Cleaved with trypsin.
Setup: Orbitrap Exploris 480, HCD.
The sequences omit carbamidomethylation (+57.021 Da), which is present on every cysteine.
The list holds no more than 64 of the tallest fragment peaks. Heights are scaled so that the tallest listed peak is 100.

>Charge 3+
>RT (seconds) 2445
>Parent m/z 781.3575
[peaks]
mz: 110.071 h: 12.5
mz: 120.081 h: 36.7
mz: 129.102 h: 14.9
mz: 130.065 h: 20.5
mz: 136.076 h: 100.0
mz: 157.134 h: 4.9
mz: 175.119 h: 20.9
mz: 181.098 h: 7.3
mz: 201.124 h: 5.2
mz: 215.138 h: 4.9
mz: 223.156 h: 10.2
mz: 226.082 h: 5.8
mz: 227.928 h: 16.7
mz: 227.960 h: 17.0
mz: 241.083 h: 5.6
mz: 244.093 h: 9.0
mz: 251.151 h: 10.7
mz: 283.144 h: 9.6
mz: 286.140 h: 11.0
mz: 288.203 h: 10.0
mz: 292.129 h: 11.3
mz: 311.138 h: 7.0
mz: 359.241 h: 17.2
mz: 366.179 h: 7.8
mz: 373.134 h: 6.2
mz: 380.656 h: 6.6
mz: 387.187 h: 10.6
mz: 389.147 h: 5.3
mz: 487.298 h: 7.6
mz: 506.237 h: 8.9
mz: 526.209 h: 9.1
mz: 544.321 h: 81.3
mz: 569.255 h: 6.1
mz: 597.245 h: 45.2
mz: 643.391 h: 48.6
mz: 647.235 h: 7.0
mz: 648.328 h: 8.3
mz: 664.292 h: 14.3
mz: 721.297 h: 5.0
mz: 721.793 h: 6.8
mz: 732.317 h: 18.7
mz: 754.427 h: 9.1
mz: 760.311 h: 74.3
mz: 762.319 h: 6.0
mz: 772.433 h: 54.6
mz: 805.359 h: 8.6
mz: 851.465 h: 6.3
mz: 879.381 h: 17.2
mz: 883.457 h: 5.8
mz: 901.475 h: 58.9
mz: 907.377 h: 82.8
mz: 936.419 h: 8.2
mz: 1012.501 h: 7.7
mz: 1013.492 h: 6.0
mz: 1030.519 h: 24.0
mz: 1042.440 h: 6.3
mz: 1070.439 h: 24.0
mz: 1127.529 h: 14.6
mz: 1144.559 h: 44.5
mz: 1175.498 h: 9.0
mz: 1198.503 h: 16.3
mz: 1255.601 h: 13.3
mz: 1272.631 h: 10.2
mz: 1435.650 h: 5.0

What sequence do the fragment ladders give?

The precursor has m/z 781.3575 and charge 3+, which gives a neutral mass of 2341.051 Da.

y series | from C-terminus | start H2O + H+ (19.018):
y1 175.119: +156.101 = R
y2 288.203: +113.084 = L/I
y3 359.241: +71.038 = A
y4 487.298: +128.057 = Q
y5 544.321: +57.023 = G
y6 643.391: +99.070 = V
y7 772.433: +129.042 = E
y8 901.475: +129.042 = E
y9 1030.519: +129.044 = E
y10 1144.559: +114.040 = N
y11 1272.631: +128.072 = Q
Between the last y ion and the whole peptide (MH+): 1069.43 = a stretch of undetermined residues

The b series goes from the N-terminus, and its starting value is a proton (1.007):
b2 251.151: +250.144 = a gap that could be H + L/I
b3 366.179: +115.028 = D
b4 526.209: +160.030 = C(+57.02)
b5 597.245: +71.036 = A
b6 760.311: +163.066 = Y
b7 907.377: +147.066 = F
b8 1070.439: +163.062 = Y
b9 1198.503: +128.064 = Q

Partial sequence: (250.144 Da)DCAYFYQNEEEVGQALR. Any L could be I.

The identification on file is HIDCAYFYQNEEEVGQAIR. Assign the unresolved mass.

Gap 250.144 -> HI (250.143)
The whole peptide comes to 2341.043 Da, against 2341.051 measured.

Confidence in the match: near certain
Assignments:
imm H: 110.071
imm F: 120.081
imm Y: 136.076
y1: 175.119
a2: 223.156
internal NE-H2O: 226.082
internal NE: 244.093
b2: 251.151
internal YF-CO: 283.144
internal EVG: 286.140
y2: 288.203
internal YQ: 292.129
internal YF: 311.138
y3: 359.241
b3: 366.179
internal NEE: 373.134
b6²⁺: 380.656
internal IDC: 389.147
y4: 487.298
b4: 526.209
y5: 544.321
a5: 569.255
b5: 597.245
y6: 643.391
b11²⁺: 721.297
b11²⁺ isotope: 721.793
a6: 732.317
y7-H2O: 754.427
b6: 760.311
y7: 772.433
a7: 879.381
y8-H2O: 883.457
y8: 901.475
b7: 907.377
y9-H2O: 1012.501
y9-NH3: 1013.492
y9: 1030.519
a8: 1042.440
b8: 1070.439
y10-NH3: 1127.529
y10: 1144.559
b9: 1198.503
y11-NH3: 1255.601
y11: 1272.631